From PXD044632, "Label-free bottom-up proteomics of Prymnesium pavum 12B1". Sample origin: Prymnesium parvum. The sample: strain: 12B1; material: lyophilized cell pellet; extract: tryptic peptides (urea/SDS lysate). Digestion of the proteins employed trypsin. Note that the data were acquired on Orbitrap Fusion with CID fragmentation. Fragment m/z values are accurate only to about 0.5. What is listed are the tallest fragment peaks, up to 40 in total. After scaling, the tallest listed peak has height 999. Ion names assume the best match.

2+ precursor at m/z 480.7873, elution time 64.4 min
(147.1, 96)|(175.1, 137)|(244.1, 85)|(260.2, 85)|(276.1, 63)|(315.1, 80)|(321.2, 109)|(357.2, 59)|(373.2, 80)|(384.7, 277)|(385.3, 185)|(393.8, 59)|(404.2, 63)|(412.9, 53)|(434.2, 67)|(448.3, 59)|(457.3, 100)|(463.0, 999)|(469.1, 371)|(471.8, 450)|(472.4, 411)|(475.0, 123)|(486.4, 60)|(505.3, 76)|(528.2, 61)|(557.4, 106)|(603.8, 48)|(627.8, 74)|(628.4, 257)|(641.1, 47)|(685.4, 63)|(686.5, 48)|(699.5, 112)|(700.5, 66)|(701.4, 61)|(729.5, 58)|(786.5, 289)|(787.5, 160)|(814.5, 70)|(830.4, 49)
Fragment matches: 260.2 -> y2 +LK | 373.2 -> y3 +L | 486.4 -> y4 +L | 557.4 -> y5 +A | 628.4 -> y6 +A | 699.5 -> y7 +A | 786.5 -> y8 +S | 393.8 -> y8 2+ | 175.1 -> b2 +SS | 404.2 -> b5 +SAA | 701.4 -> b8 +ALL | 814.5 -> b9 +L | 384.7 -> y8-H2O 2+ | 244.1 -> b3-H2O | 315.1 -> b4-H2O | 457.3 -> b6-H2O | 147.1 -> y1 or a2 | 471.8 -> precursor-H2O 2+ | 700.5 -> y7 isotope | 787.5 -> y8 isotope
Top hit: SSSAAALLLK [99%]
Modifications: none
Mass error: -5.3 ppm
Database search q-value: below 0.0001
Protein match: Major facilitator superfamily (MFS) profile domain-containing protein (AB1Y20_023661, A0AB34JEH1)
Neutral mass: 959.560 Da
Residues whose order the peaks leave open: none